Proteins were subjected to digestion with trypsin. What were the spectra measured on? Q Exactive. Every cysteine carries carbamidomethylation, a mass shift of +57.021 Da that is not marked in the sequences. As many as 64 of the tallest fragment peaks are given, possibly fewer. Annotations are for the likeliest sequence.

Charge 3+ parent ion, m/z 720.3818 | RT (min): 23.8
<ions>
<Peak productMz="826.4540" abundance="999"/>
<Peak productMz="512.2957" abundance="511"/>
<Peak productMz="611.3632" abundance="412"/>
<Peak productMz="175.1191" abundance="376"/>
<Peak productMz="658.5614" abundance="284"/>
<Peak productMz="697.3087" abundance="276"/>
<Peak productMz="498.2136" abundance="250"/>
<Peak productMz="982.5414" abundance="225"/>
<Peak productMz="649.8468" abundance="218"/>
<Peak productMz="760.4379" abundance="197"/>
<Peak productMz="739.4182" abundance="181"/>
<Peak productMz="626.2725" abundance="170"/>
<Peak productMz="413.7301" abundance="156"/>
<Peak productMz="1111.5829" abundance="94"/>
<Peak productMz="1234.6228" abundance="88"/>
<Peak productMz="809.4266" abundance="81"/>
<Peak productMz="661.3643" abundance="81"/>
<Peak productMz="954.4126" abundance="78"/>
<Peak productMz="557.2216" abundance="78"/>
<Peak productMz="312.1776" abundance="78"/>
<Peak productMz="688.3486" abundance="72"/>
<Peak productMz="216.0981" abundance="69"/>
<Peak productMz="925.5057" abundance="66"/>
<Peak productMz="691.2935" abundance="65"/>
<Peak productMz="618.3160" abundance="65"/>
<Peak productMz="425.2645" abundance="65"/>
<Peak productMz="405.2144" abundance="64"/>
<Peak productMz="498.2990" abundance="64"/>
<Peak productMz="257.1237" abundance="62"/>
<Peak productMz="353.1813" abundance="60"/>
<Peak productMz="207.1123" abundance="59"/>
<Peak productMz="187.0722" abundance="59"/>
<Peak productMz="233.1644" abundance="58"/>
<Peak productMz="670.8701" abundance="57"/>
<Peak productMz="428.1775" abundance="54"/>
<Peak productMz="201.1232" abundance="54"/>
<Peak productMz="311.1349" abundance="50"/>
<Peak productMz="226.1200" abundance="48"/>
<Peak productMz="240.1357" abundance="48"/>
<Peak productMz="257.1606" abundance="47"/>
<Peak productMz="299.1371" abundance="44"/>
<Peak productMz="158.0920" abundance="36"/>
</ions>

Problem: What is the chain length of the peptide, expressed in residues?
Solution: Number of residues: 19.

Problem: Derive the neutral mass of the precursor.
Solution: 2158.124 Da, from (m/z − 1.00728) × 3.

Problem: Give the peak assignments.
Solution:
ion	m/z
y7	826.4540
y4	512.2957
y5	611.3632
y1	175.1191
y9	982.5414
b6	760.4379
y6	739.4182
y7++	413.7301
y10	1111.5829
b11	1234.6228
y7-NH3	809.4266
b5	661.3643
y2	312.1776
int(SQ)	216.0981
y8	925.5057
y3	425.2645
y7-NH3++	405.2144
b4	498.2990
int(QQ)	257.1237
int(EG)	187.0722
int(SL)	201.1232
b2-NH3	240.1357
b2	257.1606
y1-NH3	158.0920

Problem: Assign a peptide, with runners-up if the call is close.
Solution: KQQLYVSSNEGVSQVSLHR [99%]

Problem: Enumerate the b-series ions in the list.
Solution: b2, b4, b5, b6 and b11.

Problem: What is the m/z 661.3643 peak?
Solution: The peak at m/z 661.3643 is b5: the first 5 residues (KQQLY), charge 1+.

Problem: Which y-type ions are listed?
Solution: y1, y2, y3, y4, y5, y6, y7, y8, y9 and y10.

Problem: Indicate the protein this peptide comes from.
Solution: Semaphorin-3C (Sema3c, Q62181), residues 495 to 513.